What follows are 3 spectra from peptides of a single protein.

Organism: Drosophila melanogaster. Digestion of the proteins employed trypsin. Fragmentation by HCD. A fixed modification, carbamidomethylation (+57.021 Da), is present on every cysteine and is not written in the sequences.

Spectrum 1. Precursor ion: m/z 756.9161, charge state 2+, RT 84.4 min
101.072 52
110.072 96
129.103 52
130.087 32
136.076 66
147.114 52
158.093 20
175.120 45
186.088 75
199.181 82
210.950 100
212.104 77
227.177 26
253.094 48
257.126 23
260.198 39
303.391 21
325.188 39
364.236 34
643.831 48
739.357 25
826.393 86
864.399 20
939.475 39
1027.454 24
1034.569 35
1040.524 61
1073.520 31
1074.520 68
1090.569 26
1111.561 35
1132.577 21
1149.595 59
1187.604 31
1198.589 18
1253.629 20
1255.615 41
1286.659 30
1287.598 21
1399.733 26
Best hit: LIHDGQQLNAYIK
P(correct): 0.99
Fragment annotation: Imm-Q at 101.072, Imm-H at 110.072, y1-18 at 129.103, y1-17 at 130.087, Imm-Y at 136.076, y1 at 147.114, int. GQ-28 at 158.093, int. GQ at 186.088, a2 at 199.181, b2 at 227.177, int. HD at 253.094, int. QQ at 257.126, y2 at 260.198, b3 at 364.236, y11(2+) at 643.831, y9 at 1034.569, b10 at 1090.569, y10-17 at 1132.577, y10 at 1149.595, b11 at 1253.629, y11 at 1286.659, y12 at 1399.733

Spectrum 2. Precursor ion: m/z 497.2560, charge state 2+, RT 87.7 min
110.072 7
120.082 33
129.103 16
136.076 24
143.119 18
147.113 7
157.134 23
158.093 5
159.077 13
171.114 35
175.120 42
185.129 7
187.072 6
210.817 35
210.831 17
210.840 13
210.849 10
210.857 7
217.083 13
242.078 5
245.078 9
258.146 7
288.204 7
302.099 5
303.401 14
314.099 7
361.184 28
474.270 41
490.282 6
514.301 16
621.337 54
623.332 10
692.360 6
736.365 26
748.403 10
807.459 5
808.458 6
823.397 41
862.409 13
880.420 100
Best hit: LGSDFLADR
P(correct): 0.99
Fragment annotation: Imm-F at 120.082, a2 at 143.119, int. LA-28 at 157.134, y1-17 at 158.093, int. AD-28 at 159.077, b2 at 171.114, y1 at 175.120, int. LA at 185.129, int. AD at 187.072, b3 at 258.146, y3 at 361.184, y4 at 474.270, y5 at 621.337, y6 at 736.365, y7 at 823.397, y8-18 at 862.409, y8 at 880.420

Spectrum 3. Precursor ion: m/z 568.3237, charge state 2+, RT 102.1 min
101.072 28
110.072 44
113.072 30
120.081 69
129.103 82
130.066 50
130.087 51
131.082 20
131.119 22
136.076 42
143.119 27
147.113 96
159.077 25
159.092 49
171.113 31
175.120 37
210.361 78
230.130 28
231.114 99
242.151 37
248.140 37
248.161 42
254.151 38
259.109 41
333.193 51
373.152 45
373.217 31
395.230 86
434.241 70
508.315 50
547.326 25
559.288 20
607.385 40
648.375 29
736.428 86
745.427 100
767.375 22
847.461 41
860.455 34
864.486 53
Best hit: GTLQEVIFTK
P(correct): 0.99
Fragment annotation: Imm-Q at 101.072, Imm-F at 120.081, y1-18 at 129.103, y1-17 at 130.087, a2 at 131.082, y1 at 147.113, b2 at 159.077, y2 at 248.161, b3-18 at 254.151, y3 at 395.230, y4 at 508.315, y5 at 607.385, y6 at 736.428, y7-17 at 847.461, y7 at 864.486

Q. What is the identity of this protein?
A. RE01590p (Dmel\CG13126, Q9VL60).

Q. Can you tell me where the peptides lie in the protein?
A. LIHDGQQLNAYIK (76-88), LGSDFLADR (358-366), GTLQEVIFTK (411-420).

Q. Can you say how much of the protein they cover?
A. 7% of the protein: 32 of 463 residues.